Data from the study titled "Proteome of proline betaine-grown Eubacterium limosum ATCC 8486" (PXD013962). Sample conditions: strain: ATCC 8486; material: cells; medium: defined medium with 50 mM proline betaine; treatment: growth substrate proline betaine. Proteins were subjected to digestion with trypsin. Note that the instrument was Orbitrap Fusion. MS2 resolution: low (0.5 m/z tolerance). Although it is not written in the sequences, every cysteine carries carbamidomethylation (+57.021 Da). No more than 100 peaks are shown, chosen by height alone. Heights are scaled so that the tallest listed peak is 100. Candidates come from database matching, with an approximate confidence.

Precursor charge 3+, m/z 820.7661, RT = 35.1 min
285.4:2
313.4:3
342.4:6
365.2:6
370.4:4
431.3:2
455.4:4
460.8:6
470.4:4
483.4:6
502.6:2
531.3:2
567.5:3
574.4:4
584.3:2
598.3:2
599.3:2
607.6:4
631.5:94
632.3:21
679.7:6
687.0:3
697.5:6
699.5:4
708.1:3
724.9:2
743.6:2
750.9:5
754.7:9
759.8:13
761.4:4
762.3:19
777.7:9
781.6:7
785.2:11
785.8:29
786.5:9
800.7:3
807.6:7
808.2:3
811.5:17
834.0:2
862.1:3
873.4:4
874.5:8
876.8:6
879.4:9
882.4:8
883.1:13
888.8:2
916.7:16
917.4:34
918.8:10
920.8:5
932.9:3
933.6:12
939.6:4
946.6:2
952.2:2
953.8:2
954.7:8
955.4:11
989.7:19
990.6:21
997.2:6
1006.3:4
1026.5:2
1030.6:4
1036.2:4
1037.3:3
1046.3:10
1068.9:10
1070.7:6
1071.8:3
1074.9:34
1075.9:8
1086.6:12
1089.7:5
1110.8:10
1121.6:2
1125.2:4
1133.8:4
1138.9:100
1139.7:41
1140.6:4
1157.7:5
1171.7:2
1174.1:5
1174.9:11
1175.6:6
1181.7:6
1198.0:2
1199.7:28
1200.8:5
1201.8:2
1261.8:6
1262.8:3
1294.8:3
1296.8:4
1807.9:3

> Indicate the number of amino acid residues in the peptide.
Its length is 23 residues.

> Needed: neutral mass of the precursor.
2459.276 Da; that is (m/z − 1.00728) times 3.

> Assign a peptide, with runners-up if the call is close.
- IAGAGIDVLEMEPPFPSEHPLLK (0.99)

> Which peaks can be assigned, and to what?
607.6 = y5, 460.8 = y8++, 1261.8 = y11, 631.5 = y11++, 761.4 = y13++, 882.4 = y15++, 989.7 = y17++, 1046.3 = y18++, 1074.9 = y19++, 1138.9 = y21++, 759.8 = y21+++, 1174.1 = y22++, 483.4 = b6, 598.3 = b7, 939.6 = b10, 1070.7 = b11, 1199.7 = b12, 1296.8 = b13, 1157.7 = b22++, 1181.7 = b12-H2O, 918.8 = b18-H2O++, 762.3 = b15-H2O++ or b15-NH3++, 1071.8 = b11 isotope, 1200.8 = b12 isotope, 1262.8 = y11 isotope

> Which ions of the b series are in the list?
b6, b7, b10, b11, b12, b13 and b22.

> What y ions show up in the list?
y5, y8, y11, y13, y15, y17, y18, y19, y21 and y22.

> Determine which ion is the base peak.
For m/z 1138.9, the assignment is y21++: the last 21 residues (GAGIDVLEMEPPFPSEHPLLK), charge 2+.